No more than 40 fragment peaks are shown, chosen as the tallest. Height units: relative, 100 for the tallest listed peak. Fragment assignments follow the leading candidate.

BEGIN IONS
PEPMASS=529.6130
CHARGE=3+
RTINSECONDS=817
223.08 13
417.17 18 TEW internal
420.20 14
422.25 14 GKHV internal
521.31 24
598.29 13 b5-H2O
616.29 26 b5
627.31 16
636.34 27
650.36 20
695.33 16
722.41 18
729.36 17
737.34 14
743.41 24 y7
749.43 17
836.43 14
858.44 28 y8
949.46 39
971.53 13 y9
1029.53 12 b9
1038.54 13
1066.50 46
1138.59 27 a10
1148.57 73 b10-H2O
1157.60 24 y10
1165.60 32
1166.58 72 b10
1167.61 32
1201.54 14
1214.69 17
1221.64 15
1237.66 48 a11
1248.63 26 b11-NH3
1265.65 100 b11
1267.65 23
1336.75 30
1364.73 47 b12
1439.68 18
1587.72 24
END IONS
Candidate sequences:
#1 AKTEWLDGKHVVFG (0.99)
Formula: C74H111N19O20; Theoretical neutral mass: 1585.8253 Da; Backbone bonds with an ion: 8 of 13; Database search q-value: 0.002; Precursor neutral mass: 1585.817 Da

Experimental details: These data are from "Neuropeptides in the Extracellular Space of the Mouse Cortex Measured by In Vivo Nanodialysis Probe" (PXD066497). The sample under study is from Mus musculus. The peptides under study were measured in the absence of a protease digestion step. The peptides were measured on timsTOF Pro.